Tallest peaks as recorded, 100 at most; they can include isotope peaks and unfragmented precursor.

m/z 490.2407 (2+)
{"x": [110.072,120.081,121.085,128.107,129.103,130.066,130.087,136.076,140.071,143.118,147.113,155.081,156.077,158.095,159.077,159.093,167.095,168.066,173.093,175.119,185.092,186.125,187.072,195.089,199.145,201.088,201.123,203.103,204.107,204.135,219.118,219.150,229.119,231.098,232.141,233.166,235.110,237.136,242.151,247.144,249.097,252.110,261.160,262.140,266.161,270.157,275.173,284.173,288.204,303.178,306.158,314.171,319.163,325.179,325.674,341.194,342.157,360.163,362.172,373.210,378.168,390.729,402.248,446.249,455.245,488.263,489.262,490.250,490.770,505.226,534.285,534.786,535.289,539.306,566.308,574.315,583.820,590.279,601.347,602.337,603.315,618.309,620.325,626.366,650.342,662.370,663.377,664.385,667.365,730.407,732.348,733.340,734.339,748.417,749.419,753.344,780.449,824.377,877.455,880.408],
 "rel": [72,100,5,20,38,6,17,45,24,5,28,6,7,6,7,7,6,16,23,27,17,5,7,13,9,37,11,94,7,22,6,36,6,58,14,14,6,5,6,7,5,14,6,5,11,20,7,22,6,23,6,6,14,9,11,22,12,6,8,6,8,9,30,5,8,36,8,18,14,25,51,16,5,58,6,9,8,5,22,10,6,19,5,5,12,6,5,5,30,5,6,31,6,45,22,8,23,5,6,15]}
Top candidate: VFDIGEDGK (prob. 99%)
Modified residues: none
Theoretical neutral mass: 978.4658 Da
Explained intensity: 22%
Bond coverage: 7 of 8
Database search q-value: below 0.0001
Measured neutral mass: 978.467 Da
Order taken from the database: G5-E6
Fragment matches:
F immonium: 120.081
F immonium isotope: 121.085
y1-18: 129.103
y1-17: 130.087
y1: 147.113
y2-18: 186.125
y2: 204.135
a2: 219.150
b2: 247.144
y3: 319.163
b3: 362.172
y5: 505.226
y6: 618.309
y7: 733.340
y7 isotope: 734.339
y8: 880.408
Apparently also in the isolation window: TEFLFGHK, 2+, precursor 489.76. Ions: b2 231.098, y2 284.173, y3 341.194, b3 378.168, y4 488.263, y5 601.347, y6 748.417, y7 877.455

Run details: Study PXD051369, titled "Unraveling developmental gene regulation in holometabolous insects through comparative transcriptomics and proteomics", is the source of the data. Sample source (organism): Bombyx mori. The sample: material: whole animal; time: pupa, day 3 post-pupation; stage: pupa. The protease here was trypsin. How were the spectra acquired? On Orbitrap Exploris 480, using HCD.